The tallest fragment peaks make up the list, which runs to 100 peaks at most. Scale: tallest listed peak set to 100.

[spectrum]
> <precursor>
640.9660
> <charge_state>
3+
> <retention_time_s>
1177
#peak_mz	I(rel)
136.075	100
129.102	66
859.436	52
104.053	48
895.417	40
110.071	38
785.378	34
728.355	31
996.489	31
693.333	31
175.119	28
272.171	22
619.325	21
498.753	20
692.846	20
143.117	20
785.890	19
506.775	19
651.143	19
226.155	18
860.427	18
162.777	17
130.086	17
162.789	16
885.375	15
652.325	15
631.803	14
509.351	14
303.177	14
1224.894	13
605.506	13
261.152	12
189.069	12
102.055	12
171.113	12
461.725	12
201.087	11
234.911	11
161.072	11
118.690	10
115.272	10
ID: MGYNAC[Propionamide]TLHGGKGQEQR (moderate)
Precursor neutral mass: 1919.876 Da
Peak annotations: immonium Y 136.075; y8 859.436; immonium M 104.053; y16++ 895.417; immonium H 110.071; y14++ 785.378; y13++ 728.355; y9 996.489; y1 175.119; y9++ 498.753; y12++ 692.846; y2 303.177; b2 189.069; immonium E 102.055; a2 161.072

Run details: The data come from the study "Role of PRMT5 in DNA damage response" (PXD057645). The sample was prepared from Homo sapiens. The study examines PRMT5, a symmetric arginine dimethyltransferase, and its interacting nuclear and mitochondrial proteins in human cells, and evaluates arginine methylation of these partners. Conditions of this sample: treatment: untreated. Proteins were subjected to digestion with trypsin. Run on Orbitrap Exploris 240, fragmented with HCD.